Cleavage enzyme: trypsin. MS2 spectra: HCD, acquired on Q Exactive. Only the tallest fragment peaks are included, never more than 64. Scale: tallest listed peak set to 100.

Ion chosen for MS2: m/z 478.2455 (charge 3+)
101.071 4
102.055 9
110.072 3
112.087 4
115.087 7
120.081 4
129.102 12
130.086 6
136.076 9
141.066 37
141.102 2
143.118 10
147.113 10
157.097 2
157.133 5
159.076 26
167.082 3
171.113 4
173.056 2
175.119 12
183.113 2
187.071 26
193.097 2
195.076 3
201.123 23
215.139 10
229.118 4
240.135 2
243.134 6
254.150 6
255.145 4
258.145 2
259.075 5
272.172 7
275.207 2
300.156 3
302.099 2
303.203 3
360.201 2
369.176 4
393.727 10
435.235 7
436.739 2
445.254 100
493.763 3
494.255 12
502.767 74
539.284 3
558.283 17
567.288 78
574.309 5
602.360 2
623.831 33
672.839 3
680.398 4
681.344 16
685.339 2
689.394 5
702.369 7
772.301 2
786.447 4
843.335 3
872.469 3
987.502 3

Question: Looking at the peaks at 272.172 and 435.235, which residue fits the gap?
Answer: Gap of 163.063 observed, consistent with residue mass 163.063 for tyrosine (Y).

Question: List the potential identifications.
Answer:
  ADIEN[+0.9840]GIQRYPR (0.99)

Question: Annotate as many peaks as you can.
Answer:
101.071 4 immonium Q
102.055 9 immonium E
110.072 3 ?
112.087 4 immonium R-NH3
115.087 7 ?
120.081 4 ?
129.102 12 ?
130.086 6 ?
136.076 9 immonium Y
141.066 37 ?
141.102 2 ?
143.118 10 internal GI-CO
147.113 10 ?
157.097 2 ?
157.133 5 ?
159.076 26 a2
167.082 3 ?
171.113 4 internal GI
173.056 2 internal N[+0.9840]G
175.119 12 y1
183.113 2 ?
187.071 26 b2
193.097 2 ?
195.076 3 ?
201.123 23 internal DI-CO
215.139 10 internal IE-CO
229.118 4 internal DI
240.135 2 ?
243.134 6 internal IE
254.150 6 ?
255.145 4 y2-NH3
258.145 2 ?
259.075 5 ?
272.172 7 y2
275.207 2 ?
300.156 3 b3
302.099 2 internal EN[+0.9840]G
303.203 3 ?
360.201 2 y5++
369.176 4 ?
393.727 10 ?
435.235 7 y3
436.739 2 y7-NH3++
445.254 100 y7++
493.763 3 ?
494.255 12 y8-NH3++
502.767 74 y8++
539.284 3 ?
558.283 17 y9-H2O++
567.288 78 y9++
574.309 5 y4-NH3
602.360 2 ?
623.831 33 y10++
672.839 3 ?
680.398 4 ?
681.344 16 y11++
685.339 2 ?
689.394 5 ?
702.369 7 y5-NH3
772.301 2 ?
786.447 4 ?
843.335 3 ?
872.469 3 y7-NH3
987.502 3 y8-NH3

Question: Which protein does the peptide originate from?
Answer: DUF1911 domain-containing protein (Cthe_2826, A3DJ96, Acetivibrio thermocellus), residues 34 to 45 (shared; other genes: 1).

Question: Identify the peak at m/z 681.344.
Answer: At m/z 681.344 the ion is y11++, which denotes the last 11 residues (DIENGIQRYPR), charge 2+.

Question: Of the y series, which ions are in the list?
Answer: y1, y2, y3, y5, y7, y8, y9, y10 and y11.

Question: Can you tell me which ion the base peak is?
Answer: m/z 445.254 is y7++: the last 7 residues (GIQRYPR), charge 2+.